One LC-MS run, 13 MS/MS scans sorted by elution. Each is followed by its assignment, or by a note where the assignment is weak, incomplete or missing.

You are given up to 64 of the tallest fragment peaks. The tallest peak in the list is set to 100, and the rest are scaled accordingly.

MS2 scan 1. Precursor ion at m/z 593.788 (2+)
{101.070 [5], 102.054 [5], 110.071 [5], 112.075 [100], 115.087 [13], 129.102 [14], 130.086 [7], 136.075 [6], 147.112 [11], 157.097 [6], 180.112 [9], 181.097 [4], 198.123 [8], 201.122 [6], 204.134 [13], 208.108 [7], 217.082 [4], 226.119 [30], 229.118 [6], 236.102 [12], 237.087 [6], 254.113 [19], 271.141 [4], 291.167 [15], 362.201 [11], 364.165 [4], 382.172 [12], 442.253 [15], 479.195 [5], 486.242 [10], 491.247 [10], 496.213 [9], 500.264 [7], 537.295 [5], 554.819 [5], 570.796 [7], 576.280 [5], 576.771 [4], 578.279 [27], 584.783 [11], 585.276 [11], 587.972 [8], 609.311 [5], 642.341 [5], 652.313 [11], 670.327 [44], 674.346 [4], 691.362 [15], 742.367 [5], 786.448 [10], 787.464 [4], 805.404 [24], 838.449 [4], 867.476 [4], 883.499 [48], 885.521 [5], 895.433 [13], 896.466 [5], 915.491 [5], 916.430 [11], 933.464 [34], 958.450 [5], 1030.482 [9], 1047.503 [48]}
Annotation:
| m/z | ion |
|---|---|
| 101.07 | imm Q |
| 102.05 | imm E |
| 112.08 | a(1) |
| 129.10 | y(1)-H2O |
| 130.09 | y(1)-NH3 |
| 147.11 | y(1) |
| 201.12 | int. LS |
| 204.13 | y(2) |
| 217.08 | int. SE |
| 226.12 | a(2) |
| 236.10 | b(2)-H2O |
| 237.09 | b(2)-NH3 |
| 254.11 | b(2) |
| 291.17 | y(3) |
| 362.20 | y(4) |
| 364.17 | b(3)-H2O |
| 382.17 | b(3) |
| 491.25 | y(5) |
| 496.21 | b(4) |
| 578.28 | y(6) |
| 584.78 | precursor-H2O^2+ |
| 585.28 | precursor-NH3^2+ |
| 691.36 | y(7) |
| 805.40 | y(8) |
| 916.43 | y(9)-NH3 |
| 933.46 | y(9) |
| 1030.48 | y(10)-NH3 |
| 1047.50 | y(10) |
Proposed sequence: (ac)-PNQNLSEASGK (99%)
Modified residues: acetylation on the N-terminus | Taxon: Homo sapiens

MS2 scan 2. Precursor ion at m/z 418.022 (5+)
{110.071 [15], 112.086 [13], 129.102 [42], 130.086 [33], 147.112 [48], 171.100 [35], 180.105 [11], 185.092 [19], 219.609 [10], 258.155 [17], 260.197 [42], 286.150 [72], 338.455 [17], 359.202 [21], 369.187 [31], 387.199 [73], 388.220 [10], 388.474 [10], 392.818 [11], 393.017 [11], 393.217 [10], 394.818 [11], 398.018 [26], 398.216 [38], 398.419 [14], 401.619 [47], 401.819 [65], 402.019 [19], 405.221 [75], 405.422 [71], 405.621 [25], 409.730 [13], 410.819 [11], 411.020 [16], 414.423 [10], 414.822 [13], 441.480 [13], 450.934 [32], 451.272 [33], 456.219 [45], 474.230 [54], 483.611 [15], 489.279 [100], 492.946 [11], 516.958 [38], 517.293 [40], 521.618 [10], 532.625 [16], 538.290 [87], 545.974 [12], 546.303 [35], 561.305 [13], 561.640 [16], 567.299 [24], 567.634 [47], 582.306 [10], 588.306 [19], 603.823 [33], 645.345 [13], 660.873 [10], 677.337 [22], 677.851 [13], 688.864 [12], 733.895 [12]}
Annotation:
| m/z | ion |
|---|---|
| 110.07 | imm H |
| 112.09 | imm R-NH3 |
| 129.10 | y(1)-H2O |
| 130.09 | y(1)-NH3 |
| 147.11 | y(1) |
| 258.16 | a(2) |
| 260.20 | y(2) |
| 286.15 | b(2) |
| 359.20 | a(3) |
| 369.19 | b(3)-H2O |
| 387.20 | b(3) |
| 405.22 | precursor-CH4SO^5+ |
| 405.42 | precursor-CH4SO^5+ M+1 |
| 405.62 | precursor-CH4SO^5+ M+2 |
| 414.42 | precursor-H2O^5+ |
| 450.93 | y(11)^3+ |
| 451.27 | y(11)^3+ M+1 |
| 456.22 | b(4)-H2O |
| 474.23 | b(4) |
| 489.28 | y(12)^3+ |
| 538.29 | y(13)^3+ |
| 567.30 | y(14)^3+ |
| 567.63 | y(14)^3+ M+1 |
Proposed sequence: RETSM(ox)DSRLQRIHAEIK (90%)
Modified residues: oxidation on M5 | Taxon: Homo sapiens

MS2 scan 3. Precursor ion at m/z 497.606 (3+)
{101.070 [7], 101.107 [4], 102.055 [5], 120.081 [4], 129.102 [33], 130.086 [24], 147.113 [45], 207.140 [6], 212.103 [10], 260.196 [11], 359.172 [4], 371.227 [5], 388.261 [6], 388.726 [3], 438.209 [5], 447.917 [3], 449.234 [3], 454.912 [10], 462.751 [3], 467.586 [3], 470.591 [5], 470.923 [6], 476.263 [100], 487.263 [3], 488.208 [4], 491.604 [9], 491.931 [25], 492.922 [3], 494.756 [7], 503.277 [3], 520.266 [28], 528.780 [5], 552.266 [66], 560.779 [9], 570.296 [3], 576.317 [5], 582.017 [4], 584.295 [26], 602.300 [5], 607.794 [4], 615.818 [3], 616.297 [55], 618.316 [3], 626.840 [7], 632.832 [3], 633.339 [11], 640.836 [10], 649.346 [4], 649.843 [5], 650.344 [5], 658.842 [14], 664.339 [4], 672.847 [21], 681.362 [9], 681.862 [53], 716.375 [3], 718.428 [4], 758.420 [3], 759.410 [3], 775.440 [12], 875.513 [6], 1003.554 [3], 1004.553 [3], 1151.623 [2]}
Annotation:
| m/z | ion |
|---|---|
| 101.07 | imm Q |
| 101.11 | a(1) |
| 102.06 | imm E |
| 120.08 | imm F |
| 129.10 | y(1)-H2O |
| 130.09 | y(1)-NH3 |
| 147.11 | y(1) |
| 260.20 | y(2) |
| 359.17 | int. PNF |
| 371.23 | y(3)-NH3 |
| 388.26 | y(3) |
| 487.26 | b(4) |
| 491.60 | precursor-NH3^3+ |
| 615.82 | b(11)^2+ |
| 616.30 | b(5) |
| 632.83 | y(11)^2+ |
| 633.34 | y(11)^2+ M+1 |
| 672.85 | y(12)-NH3^2+ |
| 681.36 | y(12)^2+ |
| 681.86 | y(12)^2+ M+1 |
| 718.43 | y(6) |
| 758.42 | y(7)-NH3 |
| 775.44 | y(7) |
| 1003.55 | y(9) |
| 1004.55 | y(9) M+1 |
Proposed sequence: KPNFEVGSSRQLK with an M+1 precursor (50%); KPN(deam)FEVGSSRQLK (35%)
Taxon: Homo sapiens

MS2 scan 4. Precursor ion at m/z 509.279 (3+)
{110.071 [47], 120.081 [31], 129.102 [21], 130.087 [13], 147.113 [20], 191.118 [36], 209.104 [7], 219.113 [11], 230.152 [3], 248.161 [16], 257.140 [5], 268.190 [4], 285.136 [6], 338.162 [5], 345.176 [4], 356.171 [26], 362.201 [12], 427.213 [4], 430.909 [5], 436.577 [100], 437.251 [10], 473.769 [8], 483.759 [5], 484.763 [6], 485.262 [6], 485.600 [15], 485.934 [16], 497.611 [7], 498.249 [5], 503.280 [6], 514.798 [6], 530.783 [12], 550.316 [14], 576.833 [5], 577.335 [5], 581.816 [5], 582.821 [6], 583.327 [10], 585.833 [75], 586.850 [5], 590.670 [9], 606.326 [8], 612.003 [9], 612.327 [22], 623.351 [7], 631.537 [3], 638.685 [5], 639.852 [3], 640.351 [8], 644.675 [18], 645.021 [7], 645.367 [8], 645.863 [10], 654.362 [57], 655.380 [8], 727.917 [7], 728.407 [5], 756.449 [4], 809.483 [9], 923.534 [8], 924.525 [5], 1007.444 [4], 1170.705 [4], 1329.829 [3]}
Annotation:
| m/z | ion |
|---|---|
| 110.07 | imm H |
| 120.08 | imm F |
| 129.10 | y(1)-H2O |
| 130.09 | y(1)-NH3 |
| 147.11 | y(1) |
| 191.12 | a(2) |
| 209.10 | int. HA |
| 219.11 | b(2) |
| 230.15 | y(2)-H2O |
| 248.16 | y(2) |
| 257.14 | int. FH-CO |
| 285.14 | int. FH |
| 338.16 | b(3)-H2O |
| 345.18 | y(3)-NH3 |
| 356.17 | b(3) |
| 362.20 | y(3) |
| 427.21 | b(4) |
| 436.58 | y(12)^3+ |
| 484.76 | b(9)^2+ |
| 485.26 | b(9)^2+ M+1 |
| 485.60 | y(13)^3+ |
| 485.93 | y(13)^3+ M+1 |
| 498.25 | b(5) |
| 503.28 | precursor-H2O^3+ |
| 514.80 | y(9)^2+ |
| 550.32 | y(10)^2+ |
| 576.83 | y(11)-H2O^2+ |
| 577.34 | y(11)-H2O^2+ M+1 |
| 582.82 | b(11)^2+ |
| 585.83 | y(11)^2+ |
| 645.37 | y(6) |
| 654.36 | y(12)^2+ |
Proposed sequence: AFHAALRNSPVNTK (99%)
Modified residues: none | Taxon: Homo sapiens

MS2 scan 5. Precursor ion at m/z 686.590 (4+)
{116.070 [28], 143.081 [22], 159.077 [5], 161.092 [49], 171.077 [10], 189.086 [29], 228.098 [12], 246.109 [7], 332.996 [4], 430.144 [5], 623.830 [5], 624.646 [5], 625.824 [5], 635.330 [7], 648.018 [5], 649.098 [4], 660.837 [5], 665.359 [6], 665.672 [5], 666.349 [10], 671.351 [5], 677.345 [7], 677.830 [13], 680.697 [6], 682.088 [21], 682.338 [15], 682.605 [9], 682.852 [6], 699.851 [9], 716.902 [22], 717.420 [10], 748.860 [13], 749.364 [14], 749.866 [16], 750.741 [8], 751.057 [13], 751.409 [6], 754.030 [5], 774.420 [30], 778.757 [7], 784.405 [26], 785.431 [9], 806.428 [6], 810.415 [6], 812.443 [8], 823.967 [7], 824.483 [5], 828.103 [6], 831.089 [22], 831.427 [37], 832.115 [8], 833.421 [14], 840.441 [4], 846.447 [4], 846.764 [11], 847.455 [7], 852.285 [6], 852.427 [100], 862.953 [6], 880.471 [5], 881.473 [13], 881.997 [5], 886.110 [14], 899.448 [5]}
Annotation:
| m/z | ion |
|---|---|
| 143.08 | int. AA |
| 159.08 | int. TG |
| 161.09 | a(2) |
| 171.08 | b(2)-H2O |
| 189.09 | b(2) |
| 228.10 | b(3)-H2O |
| 246.11 | b(3) |
| 682.09 | precursor-H2O^4+ |
| 682.34 | precursor-NH3^4+ |
| 716.90 | y(12)^2+ |
| 774.42 | y(13)^2+ |
| 784.41 | y(21)^3+ |
| 823.97 | y(14)^2+ |
| 833.42 | y(22)^3+ |
| 852.43 | y(23)^3+ |
| 881.47 | y(15)^2+ |
| 886.11 | y(24)^3+ |
Proposed sequence: STGM(ox)TSRSGTDVDAANLRETFRNLK (90%)
Modified residues: oxidation on M4 | Taxon: Homo sapiens

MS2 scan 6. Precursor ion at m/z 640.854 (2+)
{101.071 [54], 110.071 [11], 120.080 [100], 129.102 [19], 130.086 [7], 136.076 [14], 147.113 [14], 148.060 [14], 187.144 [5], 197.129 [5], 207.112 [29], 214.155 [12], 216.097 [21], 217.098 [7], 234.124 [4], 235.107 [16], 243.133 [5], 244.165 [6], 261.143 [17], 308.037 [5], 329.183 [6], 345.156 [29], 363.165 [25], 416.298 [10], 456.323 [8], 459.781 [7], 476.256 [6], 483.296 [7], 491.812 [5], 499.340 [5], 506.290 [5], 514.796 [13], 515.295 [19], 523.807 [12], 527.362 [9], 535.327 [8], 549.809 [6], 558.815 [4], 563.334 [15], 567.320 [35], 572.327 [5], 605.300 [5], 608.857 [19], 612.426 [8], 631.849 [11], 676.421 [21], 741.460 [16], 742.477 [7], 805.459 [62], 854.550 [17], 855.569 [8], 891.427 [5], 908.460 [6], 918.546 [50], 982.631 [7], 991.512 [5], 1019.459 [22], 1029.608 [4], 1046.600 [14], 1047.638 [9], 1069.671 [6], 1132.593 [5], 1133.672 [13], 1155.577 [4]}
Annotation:
| m/z | ion |
|---|---|
| 101.07 | imm Q |
| 120.08 | imm F |
| 129.10 | y(1)-H2O |
| 130.09 | y(1)-NH3 |
| 147.11 | y(1) |
| 207.11 | a(2) |
| 216.10 | int. SQ |
| 217.10 | b(2)-H2O |
| 235.11 | b(2) |
| 243.13 | int. IE |
| 329.18 | int. SQI |
| 345.16 | b(3)-H2O |
| 363.17 | b(3) |
| 416.30 | y(3) |
| 459.78 | y(7)^2+ |
| 476.26 | b(4) |
| 514.80 | y(8)-H2O^2+ |
| 515.30 | y(8)-NH3^2+ |
| 523.81 | y(8)^2+ |
| 558.82 | y(9)-NH3^2+ |
| 563.33 | y(4) |
| 567.32 | y(9)^2+ |
| 605.30 | b(5) |
| 608.86 | precursor-CH4SO^2+ |
| 631.85 | precursor-H2O^2+ |
| 676.42 | y(5) |
| 741.46 | y(6)-CH4SO |
| 805.46 | y(6) |
| 854.55 | y(7)-CH4SO |
| 918.55 | y(7) |
| 1046.60 | y(8) |
Proposed sequence: FSQIELM(ox)LRK (99%)
Modified residues: oxidation on M7 | Taxon: Homo sapiens

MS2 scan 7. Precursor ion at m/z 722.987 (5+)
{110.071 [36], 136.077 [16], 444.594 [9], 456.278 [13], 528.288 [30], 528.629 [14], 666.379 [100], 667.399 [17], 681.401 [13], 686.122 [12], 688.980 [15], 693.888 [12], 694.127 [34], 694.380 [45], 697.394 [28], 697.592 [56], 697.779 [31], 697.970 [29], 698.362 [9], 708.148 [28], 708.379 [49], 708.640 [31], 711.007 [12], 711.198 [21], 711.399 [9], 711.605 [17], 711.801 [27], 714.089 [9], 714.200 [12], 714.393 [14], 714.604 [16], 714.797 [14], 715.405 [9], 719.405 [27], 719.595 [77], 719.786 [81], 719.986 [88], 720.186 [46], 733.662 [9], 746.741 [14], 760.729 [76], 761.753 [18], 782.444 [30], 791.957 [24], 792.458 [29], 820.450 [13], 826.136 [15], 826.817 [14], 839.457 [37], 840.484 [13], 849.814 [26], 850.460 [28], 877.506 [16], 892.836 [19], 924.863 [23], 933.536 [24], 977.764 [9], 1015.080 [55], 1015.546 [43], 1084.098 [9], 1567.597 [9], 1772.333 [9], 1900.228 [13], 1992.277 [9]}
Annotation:
| m/z | ion |
|---|---|
| 110.07 | imm H |
| 136.08 | imm Y |
| 444.59 | y(12)^3+ |
| 456.28 | b(3) |
| 528.29 | y(14)^3+ |
| 666.38 | y(12)^2+ |
| 681.40 | b(6) |
| 714.39 | y(13)-H2O^2+ |
| 719.41 | precursor-H2O^5+ |
| 719.60 | precursor-NH3^5+ |
| 760.73 | b(20)^3+ |
| 782.44 | b(7) |
| 826.14 | y(21)^3+ |
| 839.46 | b(8) |
| 849.81 | y(22)^3+ |
| 850.46 | b(23)^3+ |
Proposed sequence: RWLPAGTGPQAFSRVQIYHNPTANSFRVVGRK (60%); other (40%)

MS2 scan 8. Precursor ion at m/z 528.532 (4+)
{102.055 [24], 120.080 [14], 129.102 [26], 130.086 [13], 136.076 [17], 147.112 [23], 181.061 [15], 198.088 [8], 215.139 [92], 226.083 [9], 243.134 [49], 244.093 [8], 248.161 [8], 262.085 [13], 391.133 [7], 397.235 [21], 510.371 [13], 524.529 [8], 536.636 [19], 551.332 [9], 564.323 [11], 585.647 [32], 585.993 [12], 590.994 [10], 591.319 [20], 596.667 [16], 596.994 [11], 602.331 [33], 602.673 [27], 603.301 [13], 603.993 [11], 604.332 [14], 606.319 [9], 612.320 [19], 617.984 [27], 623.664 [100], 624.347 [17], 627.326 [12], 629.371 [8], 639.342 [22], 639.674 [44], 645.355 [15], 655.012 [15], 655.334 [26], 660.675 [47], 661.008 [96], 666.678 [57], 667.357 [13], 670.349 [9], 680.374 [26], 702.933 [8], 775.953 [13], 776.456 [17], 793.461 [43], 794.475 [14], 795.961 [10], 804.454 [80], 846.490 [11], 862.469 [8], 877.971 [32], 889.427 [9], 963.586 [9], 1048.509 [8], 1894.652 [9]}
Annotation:
| m/z | ion |
|---|---|
| 102.06 | imm E |
| 120.08 | imm F |
| 129.10 | y(1)-H2O |
| 130.09 | y(1)-NH3 |
| 147.11 | y(1) |
| 215.14 | a(2) |
| 226.08 | int. EN-H2O |
| 243.13 | b(2) |
| 244.09 | int. EN |
| 248.16 | y(2) |
| 262.09 | int. NM(ox) |
| 397.24 | y(6)^2+ |
| 536.64 | y(14)^3+ |
| 551.33 | y(4) |
| 585.65 | y(15)^3+ |
| 603.30 | b(11)^2+ |
| 623.66 | y(16)^3+ |
| 624.35 | y(11)^2+ |
| 666.68 | y(17)^3+ |
| 680.37 | y(5) |
| 775.95 | y(13)^2+ |
| 776.46 | y(13)^2+ M+1 |
| 793.46 | y(6) |
| 804.45 | y(14)^2+ |
| 877.97 | y(15)^2+ |
Proposed sequence: LENM(ox)GFRVGQGLIERFTK (99%)
Modified residues: oxidation on M4 | Taxon: Homo sapiens

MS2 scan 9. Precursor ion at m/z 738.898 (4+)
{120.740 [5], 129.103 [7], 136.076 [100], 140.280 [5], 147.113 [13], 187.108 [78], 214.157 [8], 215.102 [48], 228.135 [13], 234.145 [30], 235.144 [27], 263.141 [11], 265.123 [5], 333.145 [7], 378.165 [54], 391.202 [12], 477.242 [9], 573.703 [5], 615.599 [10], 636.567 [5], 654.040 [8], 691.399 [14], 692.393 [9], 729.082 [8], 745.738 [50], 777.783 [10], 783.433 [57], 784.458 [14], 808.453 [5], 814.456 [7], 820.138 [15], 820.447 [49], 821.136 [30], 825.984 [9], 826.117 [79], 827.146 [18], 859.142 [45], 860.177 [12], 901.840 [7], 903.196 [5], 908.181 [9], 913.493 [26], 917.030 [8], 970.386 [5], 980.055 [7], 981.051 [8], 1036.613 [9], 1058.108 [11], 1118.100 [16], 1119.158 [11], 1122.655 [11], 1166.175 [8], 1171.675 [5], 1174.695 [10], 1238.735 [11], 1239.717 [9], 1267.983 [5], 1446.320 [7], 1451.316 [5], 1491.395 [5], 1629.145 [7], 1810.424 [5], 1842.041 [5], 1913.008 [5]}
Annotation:
| m/z | ion |
|---|---|
| 129.10 | y(1)-H2O |
| 136.08 | imm Y |
| 147.11 | y(1) |
| 187.11 | a(2) |
| 215.10 | b(2) |
| 228.14 | int. VQ |
| 234.15 | y(2) |
| 235.14 | int. VY-CO |
| 263.14 | int. VY |
| 378.17 | b(3) |
| 745.74 | y(20)^3+ |
| 783.43 | y(21)^3+ |
| 826.12 | y(22)^3+ |
| 859.14 | y(23)^3+ |
| 913.49 | y(24)^3+ |
| 1118.10 | y(20)^2+ |
Proposed sequence: DVYVQLYLQHLTARNRPPLPAGTN(deam)SK (35%); DVYVQLYLQHLTARN(deam)RPPLPAGTNSK (30%); DVYVQLYLQ(deam)HLTARNRPPLPAGTNSK (20%)
Taxon: Homo sapiens

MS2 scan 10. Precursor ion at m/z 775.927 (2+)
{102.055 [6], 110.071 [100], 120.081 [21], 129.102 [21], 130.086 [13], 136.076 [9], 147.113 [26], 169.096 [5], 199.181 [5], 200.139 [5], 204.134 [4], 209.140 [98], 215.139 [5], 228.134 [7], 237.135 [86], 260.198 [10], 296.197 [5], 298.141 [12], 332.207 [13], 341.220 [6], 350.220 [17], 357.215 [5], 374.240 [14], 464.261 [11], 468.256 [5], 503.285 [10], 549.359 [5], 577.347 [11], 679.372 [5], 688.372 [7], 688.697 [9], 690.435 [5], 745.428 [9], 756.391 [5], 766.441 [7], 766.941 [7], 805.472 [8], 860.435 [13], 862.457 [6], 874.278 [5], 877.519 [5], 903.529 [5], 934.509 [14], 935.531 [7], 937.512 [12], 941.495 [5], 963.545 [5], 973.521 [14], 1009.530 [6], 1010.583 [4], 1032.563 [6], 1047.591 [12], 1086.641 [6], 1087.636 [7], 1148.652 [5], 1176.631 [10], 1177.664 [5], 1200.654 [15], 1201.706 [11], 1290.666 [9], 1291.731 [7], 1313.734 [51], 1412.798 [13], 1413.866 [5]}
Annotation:
| m/z | ion |
|---|---|
| 102.06 | imm E |
| 110.07 | imm H |
| 129.10 | y(1)-H2O |
| 130.09 | y(1)-NH3 |
| 147.11 | y(1) |
| 200.14 | int. LN-CO |
| 209.14 | a(2) |
| 228.13 | int. LN |
| 237.14 | b(2) |
| 260.20 | y(2) |
| 332.21 | b(3)-H2O |
| 341.22 | int. LNL |
| 350.22 | b(3) |
| 357.22 | y(3)-NH3 |
| 374.24 | y(3) |
| 464.26 | b(4) |
| 503.29 | y(4) |
| 577.35 | b(5) |
| 690.44 | b(6) |
| 766.44 | precursor-H2O^2+ |
| 766.94 | precursor-H2O^2+ M+1 |
| 860.44 | y(7) |
| 934.51 | b(8) |
| 973.52 | y(8) |
| 1047.59 | b(9) |
| 1176.63 | b(10) |
| 1200.65 | y(10) |
| 1290.67 | b(11) |
| 1313.73 | y(11) |
| 1412.80 | y(12) |
Proposed sequence: HVLNLLDEIENIK with an M+1 precursor (90%)
Modified residues: none | Taxon: Homo sapiens

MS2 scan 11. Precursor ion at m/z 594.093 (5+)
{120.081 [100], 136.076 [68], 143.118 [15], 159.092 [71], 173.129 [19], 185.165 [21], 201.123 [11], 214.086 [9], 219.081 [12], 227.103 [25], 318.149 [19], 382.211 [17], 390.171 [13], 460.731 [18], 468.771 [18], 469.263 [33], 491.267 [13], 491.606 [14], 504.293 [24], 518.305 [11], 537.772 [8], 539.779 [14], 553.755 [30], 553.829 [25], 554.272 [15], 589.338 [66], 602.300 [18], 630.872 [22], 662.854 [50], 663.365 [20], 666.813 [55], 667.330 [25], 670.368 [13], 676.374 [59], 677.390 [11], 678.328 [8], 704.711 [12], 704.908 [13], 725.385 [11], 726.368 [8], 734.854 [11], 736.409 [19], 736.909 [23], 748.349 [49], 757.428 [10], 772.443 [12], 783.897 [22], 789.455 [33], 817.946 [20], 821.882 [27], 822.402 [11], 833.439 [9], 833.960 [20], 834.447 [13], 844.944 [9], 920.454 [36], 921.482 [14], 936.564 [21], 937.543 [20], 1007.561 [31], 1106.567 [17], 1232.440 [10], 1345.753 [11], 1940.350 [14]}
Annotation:
| m/z | ion |
|---|---|
| 120.08 | imm F |
| 136.08 | imm Y |
| 159.09 | imm W |
| 173.13 | int. LS-CO |
| 201.12 | int. LS |
| 219.08 | int. M(ox)A |
| 227.10 | int. PE |
| 318.15 | int. M(ox)AV |
| 460.73 | b(7)^2+ |
| 468.77 | y(8)^2+ |
| 491.27 | y(13)^3+ |
| 491.61 | y(13)^3+ M+1 |
| 504.29 | y(9)^2+ |
| 518.31 | y(4) |
| 553.83 | y(10)^2+ |
| 589.34 | y(5) |
| 602.30 | b(9)^2+ |
| 662.85 | y(12)^2+ |
| 666.81 | b(10)^2+ |
| 676.37 | y(6) |
| 678.33 | b(5) |
| 748.35 | b(11)^2+ |
| 772.44 | y(7)-NH3 |
| 789.46 | y(7) |
| 821.88 | b(12)^2+ |
| 920.45 | b(7) |
| 1007.56 | y(9) |
Proposed sequence: KRDDYLEWPEYFM(ox)AVAFLSAQRSK (99%)
Modified residues: oxidation on M13 | Taxon: Homo sapiens

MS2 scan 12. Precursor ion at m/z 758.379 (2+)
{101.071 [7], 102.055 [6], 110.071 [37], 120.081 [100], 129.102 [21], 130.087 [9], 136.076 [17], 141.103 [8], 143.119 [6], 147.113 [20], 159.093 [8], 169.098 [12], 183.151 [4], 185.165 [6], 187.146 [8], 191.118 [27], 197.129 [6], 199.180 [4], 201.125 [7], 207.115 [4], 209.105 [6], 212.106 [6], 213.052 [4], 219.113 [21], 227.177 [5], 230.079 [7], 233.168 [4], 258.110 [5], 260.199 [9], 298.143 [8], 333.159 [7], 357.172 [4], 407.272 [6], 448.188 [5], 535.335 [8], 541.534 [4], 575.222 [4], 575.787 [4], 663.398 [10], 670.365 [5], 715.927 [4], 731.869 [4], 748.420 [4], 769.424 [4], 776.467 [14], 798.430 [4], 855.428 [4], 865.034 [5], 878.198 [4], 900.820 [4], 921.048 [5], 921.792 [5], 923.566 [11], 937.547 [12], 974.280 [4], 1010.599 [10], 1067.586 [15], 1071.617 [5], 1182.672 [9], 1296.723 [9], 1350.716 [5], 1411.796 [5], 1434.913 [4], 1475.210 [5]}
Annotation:
| m/z | ion |
|---|---|
| 101.07 | imm Q |
| 120.08 | imm F |
| 129.10 | y(1)-H2O |
| 130.09 | y(1)-NH3 |
| 147.11 | y(1) |
| 191.12 | a(2) |
| 219.11 | b(2) |
| 260.20 | y(2) |
| 333.16 | b(3) |
| 407.27 | y(3) |
| 448.19 | b(4) |
| 535.34 | y(4) |
| 575.22 | b(6)-NH3 |
| 663.40 | y(5) |
| 776.47 | y(6) |
| 1067.59 | y(9) |
Proposed sequence: FANDGSFLQQFLK with an M+1 precursor (65%); FAN(deam)DGSFLQQFLK (25%)
Taxon: Homo sapiens

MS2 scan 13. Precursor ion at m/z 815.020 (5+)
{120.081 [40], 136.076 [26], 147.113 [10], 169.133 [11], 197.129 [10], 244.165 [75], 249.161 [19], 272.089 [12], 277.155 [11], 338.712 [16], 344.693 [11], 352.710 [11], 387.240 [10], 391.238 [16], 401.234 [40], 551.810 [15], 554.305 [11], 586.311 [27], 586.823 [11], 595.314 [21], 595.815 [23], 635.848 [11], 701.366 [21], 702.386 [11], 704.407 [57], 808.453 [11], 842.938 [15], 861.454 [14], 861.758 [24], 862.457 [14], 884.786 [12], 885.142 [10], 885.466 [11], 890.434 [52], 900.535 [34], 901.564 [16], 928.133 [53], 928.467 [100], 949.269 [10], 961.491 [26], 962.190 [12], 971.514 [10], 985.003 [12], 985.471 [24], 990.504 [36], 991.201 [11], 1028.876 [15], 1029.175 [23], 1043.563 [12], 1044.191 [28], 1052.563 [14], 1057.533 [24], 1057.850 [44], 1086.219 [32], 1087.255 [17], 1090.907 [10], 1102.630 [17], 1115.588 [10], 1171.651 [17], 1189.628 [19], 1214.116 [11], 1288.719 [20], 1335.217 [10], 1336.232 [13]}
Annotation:
| m/z | ion |
|---|---|
| 120.08 | imm F |
| 136.08 | imm Y |
| 147.11 | y(1) |
| 169.13 | int. PV-CO |
| 197.13 | int. PV |
| 244.17 | y(2) |
| 249.16 | a(2) |
| 277.16 | b(2) |
| 352.71 | b(6)^2+ |
| 391.24 | y(3) |
| 401.23 | b(7)^2+ |
| 554.31 | y(4) |
| 586.31 | b(11)-H2O^2+ |
| 595.31 | b(11)^2+ |
| 595.82 | b(11)^2+ M+1 |
| 635.85 | b(12)-H2O^2+ |
| 701.37 | y(5) |
| 704.41 | b(6) |
| 890.43 | y(22)^3+ |
| 900.54 | b(8) |
| 928.13 | y(23)^3+ |
| 928.47 | y(23)^3+ M+1 |
| 1057.53 | y(8) |
| 1086.22 | b(29)^3+ |
| 1189.63 | b(11) |
Proposed sequence: LYARSLPVSDSVLSGFEQRVQEAHLTEDQIFYFPK with an M+1 precursor (85%); other (15%)
Modified residues: none | Taxon: Homo sapiens

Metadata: The sample material stems from Homo sapiens. Proteolysis: trypsin. Acquired with HCD fragmentation.